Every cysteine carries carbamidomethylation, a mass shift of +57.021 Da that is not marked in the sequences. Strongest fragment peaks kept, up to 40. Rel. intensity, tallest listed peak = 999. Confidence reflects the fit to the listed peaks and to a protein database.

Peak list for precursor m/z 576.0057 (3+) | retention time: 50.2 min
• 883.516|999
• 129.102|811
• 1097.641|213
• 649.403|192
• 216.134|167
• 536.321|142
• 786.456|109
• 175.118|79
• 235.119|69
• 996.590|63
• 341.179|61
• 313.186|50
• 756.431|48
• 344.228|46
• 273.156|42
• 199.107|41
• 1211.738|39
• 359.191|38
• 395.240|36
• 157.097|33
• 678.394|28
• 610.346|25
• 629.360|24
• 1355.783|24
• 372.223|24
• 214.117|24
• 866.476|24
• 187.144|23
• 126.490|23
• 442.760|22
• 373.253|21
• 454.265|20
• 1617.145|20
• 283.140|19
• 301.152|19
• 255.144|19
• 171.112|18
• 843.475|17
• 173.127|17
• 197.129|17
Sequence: SKGVGSITLPHLYVVR
Probability correct: 99%
Mods: none | Elemental formula: C79H132N22O21 | Precursor mass error: +0.9 ppm | Matched intensity: 86% | Bond coverage: 11 of 15 | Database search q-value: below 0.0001 | Protein: Protein transport protein SEC24 (SMACR_03493, A0A8S8ZGI0) | Observed mass: 1724.995 Da | Order taken from the database: S1-K2, G5-I7
Matched peaks:
• 883.516|999 = y7
• 129.102|811 = int. GV-CO
• 1097.641|213 = y9
• 649.403|192 = y5
• 216.134|167 = b2
• 536.321|142 = y4
• 786.456|109 = y6
• 175.118|79 = y1
• 235.119|69 = int. PH
• 996.590|63 = y8
• 341.179|61 = n/a
• 313.186|50 = n/a
• 756.431|48 = n/a
• 344.228|46 = a4
• 273.156|42 = b3
• 199.107|41 = b2-NH3
• 1211.738|39 = n/a
• 359.191|38 = int. GSIT
• 395.240|36 = n/a
• 157.097|33 = int. GV
• 678.394|28 = n/a
• 610.346|25 = n/a
• 629.360|24 = b7
• 1355.783|24 = n/a
• 372.223|24 = b4
• 214.117|24 = int. GVG
• 866.476|24 = y7-NH3
• 187.144|23 = n/a
• 126.490|23 = n/a
• 442.760|22 = n/a
• 373.253|21 = y3
• 454.265|20 = n/a
• 1617.145|20 = n/a
• 283.140|19 = n/a
• 301.152|19 = int. GVGS
• 255.144|19 = b3-H2O
• 171.112|18 = n/a
• 843.475|17 = n/a
• 173.127|17 = n/a
• 197.129|17 = n/a

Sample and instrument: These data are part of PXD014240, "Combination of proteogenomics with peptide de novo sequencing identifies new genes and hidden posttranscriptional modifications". The biological material was derived from Sordaria macrospora. Conditions of this sample: strain: R19027 (wild type); genotype: wild type; genome: PRJNA391581; material: mycelium; time: 7 days; medium: BMM liquid medium; method: trypsin digestion, pH 8. The protease here was trypsin.